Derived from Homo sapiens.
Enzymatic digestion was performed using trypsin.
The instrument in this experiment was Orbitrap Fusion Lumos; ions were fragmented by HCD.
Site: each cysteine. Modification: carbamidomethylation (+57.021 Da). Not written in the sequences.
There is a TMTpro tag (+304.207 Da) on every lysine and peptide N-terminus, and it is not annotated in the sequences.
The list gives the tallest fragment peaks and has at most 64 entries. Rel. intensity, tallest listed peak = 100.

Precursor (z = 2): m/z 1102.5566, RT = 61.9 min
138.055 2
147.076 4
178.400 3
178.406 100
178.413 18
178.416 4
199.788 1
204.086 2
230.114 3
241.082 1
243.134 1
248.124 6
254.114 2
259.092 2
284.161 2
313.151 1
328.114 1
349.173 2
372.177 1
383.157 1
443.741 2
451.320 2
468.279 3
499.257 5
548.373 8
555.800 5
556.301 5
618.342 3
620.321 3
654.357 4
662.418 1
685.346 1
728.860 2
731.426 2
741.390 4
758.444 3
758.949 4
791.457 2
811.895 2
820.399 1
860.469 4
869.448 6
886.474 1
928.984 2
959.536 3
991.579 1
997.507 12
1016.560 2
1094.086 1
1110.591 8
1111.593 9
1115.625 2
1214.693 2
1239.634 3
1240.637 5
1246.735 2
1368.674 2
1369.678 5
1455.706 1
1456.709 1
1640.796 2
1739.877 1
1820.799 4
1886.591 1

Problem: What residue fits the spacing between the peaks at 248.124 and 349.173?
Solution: Here the gap is 101.049, a match for threonine (T) with its residue mass of 101.048.

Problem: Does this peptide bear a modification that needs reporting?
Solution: No modifications to list.

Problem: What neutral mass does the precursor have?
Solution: It is 2203.099 Da, since (m/z − 1.00728) × 2 gives that value.

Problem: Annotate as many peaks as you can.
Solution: y1 at 147.076; y2-18 at 230.114; y2 at 248.124; y3 at 349.173; int(IEE) at 372.177; b1 at 468.279; b2 at 654.357; b3 at 741.390; b4 at 869.448; b5 at 997.507; b6 at 1110.591; b6 M+1 at 1111.593; b7 at 1239.634; b8 at 1368.674; b9 at 1455.706; b9 M+1 at 1456.709

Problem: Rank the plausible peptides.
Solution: YWSQQIEESTTVVTTQ - 0.99

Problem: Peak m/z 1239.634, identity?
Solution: That peak, m/z 1239.634, is b7: the first 7 residues (YWSQQIE), charge 1+.

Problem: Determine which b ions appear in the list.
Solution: b1, b2, b3, b4, b5, b6, b7, b8 and b9.

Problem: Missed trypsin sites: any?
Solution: Missed cleavages: none.